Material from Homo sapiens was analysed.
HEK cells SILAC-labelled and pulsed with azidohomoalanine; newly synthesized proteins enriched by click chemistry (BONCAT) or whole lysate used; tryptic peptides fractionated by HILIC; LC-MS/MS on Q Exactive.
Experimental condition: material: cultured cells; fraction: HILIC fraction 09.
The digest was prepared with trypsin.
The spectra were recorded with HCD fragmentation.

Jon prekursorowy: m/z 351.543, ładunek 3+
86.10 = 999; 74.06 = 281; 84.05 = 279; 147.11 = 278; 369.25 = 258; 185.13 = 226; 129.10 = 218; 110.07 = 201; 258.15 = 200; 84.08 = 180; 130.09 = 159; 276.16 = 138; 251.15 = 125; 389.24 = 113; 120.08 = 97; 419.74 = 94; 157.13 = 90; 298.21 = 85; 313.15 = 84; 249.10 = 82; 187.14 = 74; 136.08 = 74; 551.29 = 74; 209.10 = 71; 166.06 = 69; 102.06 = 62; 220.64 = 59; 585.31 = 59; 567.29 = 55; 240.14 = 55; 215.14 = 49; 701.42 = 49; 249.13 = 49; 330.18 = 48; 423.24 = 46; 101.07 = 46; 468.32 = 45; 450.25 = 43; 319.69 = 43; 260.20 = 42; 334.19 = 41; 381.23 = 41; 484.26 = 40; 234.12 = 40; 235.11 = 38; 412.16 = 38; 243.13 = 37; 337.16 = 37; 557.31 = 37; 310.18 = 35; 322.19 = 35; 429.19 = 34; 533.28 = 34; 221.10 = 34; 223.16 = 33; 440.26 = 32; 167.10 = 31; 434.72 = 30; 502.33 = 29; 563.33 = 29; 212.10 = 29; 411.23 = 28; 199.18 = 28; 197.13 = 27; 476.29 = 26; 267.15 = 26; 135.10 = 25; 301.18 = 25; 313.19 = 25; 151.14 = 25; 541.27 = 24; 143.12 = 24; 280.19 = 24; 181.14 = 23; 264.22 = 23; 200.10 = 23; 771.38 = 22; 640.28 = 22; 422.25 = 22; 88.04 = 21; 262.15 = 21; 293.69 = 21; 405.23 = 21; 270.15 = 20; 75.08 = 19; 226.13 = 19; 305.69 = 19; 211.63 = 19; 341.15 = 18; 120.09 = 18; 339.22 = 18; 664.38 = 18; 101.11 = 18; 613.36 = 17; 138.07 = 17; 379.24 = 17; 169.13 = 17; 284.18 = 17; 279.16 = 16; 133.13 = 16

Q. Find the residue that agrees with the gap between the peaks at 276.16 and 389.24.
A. A gap of 113.08 fits leucine or isoleucine (L/I), residue mass 113.08.

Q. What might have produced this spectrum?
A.
* TLHAQIIEK - very strong

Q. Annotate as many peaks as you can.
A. 147.11 is y1; 74.06 is y1^2; 276.16 is y2; 389.24 is y3; 502.33 is y4; 701.42 is y6; 419.74 is y7^2; 476.29 is y8^2; 215.14 is b2; 423.24 is b4; 551.29 is b5; 664.38 is b6; 129.10 is y1-18; 130.09 is y1-17; 258.15 is y2-18; 613.36 is y5-17; 411.23 is y7-17^2; 197.13 is b2-18; 334.19 is b3-18; 405.23 is b4-18; 533.28 is b5-18; 267.15 is b5-18^2; 187.14 is a2; 200.10 is int(AQ); 209.10 is int(HA); 223.16 is int(LH-28); 243.13 is int(IE); 251.15 is int(LH); 313.19 is int(AQI); 322.19 is int(LHA); 337.16 is int(HAQ); 450.25 is int(LHAQ); 84.05 is imm. E-18; 84.08 is imm. K-17; 86.10 is imm. L/I; 101.07 is imm. Q; 101.11 is imm. K; 102.06 is imm. E; 110.07 is imm. H

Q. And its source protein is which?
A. Angiomotin (AMOT, Q4VCS5), residues 750 to 758.